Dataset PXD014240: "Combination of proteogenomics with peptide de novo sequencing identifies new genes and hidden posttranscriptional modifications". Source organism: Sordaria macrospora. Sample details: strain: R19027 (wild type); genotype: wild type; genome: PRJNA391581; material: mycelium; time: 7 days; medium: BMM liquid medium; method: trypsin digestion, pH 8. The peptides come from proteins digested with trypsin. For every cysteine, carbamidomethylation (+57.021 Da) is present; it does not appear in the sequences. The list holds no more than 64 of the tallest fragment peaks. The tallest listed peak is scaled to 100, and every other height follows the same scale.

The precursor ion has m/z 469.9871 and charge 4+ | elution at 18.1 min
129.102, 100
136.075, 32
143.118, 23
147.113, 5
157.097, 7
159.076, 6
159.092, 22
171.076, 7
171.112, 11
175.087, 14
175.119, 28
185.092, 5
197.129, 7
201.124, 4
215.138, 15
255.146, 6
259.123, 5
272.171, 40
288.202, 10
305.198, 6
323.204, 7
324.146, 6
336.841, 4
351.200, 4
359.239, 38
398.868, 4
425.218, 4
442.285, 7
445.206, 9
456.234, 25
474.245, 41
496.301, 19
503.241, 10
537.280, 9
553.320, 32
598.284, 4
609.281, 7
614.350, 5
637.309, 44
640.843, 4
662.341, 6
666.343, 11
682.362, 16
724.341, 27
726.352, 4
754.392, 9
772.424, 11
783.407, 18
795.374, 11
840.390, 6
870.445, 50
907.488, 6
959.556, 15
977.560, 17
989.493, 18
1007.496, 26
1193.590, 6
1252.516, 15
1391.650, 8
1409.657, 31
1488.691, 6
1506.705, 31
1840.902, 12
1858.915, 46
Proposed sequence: ELKPSEWHSTEGHALR
Probability: 0.99
Modifications: none; Monoisotopic mass: 1875.9228 Da; Precursor error: -1.8 ppm; Share of listed intensity explained: 38%; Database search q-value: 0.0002; Taxon: Sordaria macrospora; Observed mass: 1875.919 Da
Peak assignments:
immonium W: 159.092
y1: 175.119
a2: 215.138
y2: 288.202
y3: 359.239
y4: 496.301
y5: 553.320
b10^2+: 598.284
b6-H2O: 666.343
y6: 682.362
y7: 783.407
b14^2+: 795.374
b7: 870.445
b8-H2O: 989.493
b8: 1007.496
y10: 1193.590
y12-H2O: 1391.650
y12: 1409.657
y13-H2O: 1488.691
y13: 1506.705